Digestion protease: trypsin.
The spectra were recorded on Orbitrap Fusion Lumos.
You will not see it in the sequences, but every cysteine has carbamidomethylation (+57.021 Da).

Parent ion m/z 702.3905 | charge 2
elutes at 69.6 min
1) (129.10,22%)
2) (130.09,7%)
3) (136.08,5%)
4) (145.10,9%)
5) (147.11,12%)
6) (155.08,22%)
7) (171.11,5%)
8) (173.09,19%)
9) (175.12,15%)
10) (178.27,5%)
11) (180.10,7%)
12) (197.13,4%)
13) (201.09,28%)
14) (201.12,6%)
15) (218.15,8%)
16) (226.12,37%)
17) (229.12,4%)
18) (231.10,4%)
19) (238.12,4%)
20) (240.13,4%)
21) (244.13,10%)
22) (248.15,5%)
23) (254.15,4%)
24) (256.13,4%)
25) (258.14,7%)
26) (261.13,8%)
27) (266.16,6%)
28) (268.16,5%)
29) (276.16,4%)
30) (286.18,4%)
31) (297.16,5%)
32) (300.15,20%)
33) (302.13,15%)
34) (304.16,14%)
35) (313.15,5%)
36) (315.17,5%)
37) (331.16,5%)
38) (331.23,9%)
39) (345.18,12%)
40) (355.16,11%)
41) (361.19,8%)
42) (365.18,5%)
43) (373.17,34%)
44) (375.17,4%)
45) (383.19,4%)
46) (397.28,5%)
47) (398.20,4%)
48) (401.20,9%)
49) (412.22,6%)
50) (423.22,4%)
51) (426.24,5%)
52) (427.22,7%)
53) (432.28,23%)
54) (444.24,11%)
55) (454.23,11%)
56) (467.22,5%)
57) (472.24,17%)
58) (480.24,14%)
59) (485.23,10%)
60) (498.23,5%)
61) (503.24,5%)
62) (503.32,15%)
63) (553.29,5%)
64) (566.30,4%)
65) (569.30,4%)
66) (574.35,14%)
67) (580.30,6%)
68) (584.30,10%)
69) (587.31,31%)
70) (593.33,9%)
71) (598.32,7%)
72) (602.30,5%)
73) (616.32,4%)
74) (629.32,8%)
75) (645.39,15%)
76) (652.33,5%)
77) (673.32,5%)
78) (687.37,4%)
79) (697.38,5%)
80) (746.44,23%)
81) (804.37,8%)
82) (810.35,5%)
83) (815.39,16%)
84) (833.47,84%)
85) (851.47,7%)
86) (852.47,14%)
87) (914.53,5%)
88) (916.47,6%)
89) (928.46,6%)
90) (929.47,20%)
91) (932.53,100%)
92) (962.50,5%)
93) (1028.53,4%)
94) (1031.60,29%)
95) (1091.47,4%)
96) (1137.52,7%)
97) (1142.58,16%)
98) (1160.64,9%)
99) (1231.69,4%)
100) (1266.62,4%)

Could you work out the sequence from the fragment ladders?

For the precursor at m/z 702.3905 in charge state 2+, the neutral mass is 1402.766 Da.

y ladder, read from the C-terminal end, beginning with water plus a proton (19.018):
y1 147.11: +128.09 = K
y2 218.15: +71.04 = A
y3 331.23: +113.08 = L/I
y4 432.28: +101.05 = T
y5 503.32: +71.04 = A
y6 574.35: +71.03 = A
y7 645.39: +71.04 = A
y8 746.44: +101.05 = T
y9 833.47: +87.03 = S
y10 932.53: +99.06 = V
y11 1031.60: +99.07 = V
y12 1160.64: +129.04 = E
y13 1231.69: +71.05 = A
Between the last y ion and the whole peptide (MH+): 172.08 = possibly A + T

The b series goes from the N-terminus, and its starting value is a proton (1.007):
b2 173.09: +172.08 = possibly A + T
b3 244.13: +71.04 = A
b4 373.17: +129.04 = E
b5 472.24: +99.07 = V

The steps fix [172.08 Da]AEVVSTAAATLAK, where a mass stands for residues that they leave open. L is written for L/I.

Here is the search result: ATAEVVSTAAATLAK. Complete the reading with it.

172.08 Da is AT, whose residues add up to 172.085.
Its calculated mass is 1402.767 Da, and the precursor gives 1402.766.

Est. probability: 0.99
Assigned peaks:
y_10 932.53
y_9 833.47
b_3-H2O 226.12
b_4 373.17
y_11 1031.60
internal-AE 201.09
y_8 746.44
y_4 432.28
b_2-H2O 155.08
y_1-H2O 129.10
internal-AEV 300.15
b_2 173.09
b_5 472.24
internal-TAE 302.13
y_5 503.32
y_7 645.39
y_6 574.35
a_4 345.18
y_1 147.11
b_4-H2O 355.16
b_5-H2O 454.23
a_5 444.24
b_3 244.13
y_12 1160.64
a_2 145.10
y_3 331.23
internal-TAEV 401.20
y_2 218.15
y_1-NH3 130.09
y_2-NH3 201.12
y_10-H2O 914.53
internal-VVS-H2O 268.16
internal-TAAA 315.17
internal-STAA 331.16
b_6-H2O 553.29
y_13 1231.69
internal-EV 229.12
internal-VVS 286.18
Probably co-isolated: HKENWDIGFEK [z=2] - b_2 266.16, y_2 276.16, y_3 423.22, y_4 480.24, y_5 593.33, b_6 810.35, y_9 1137.52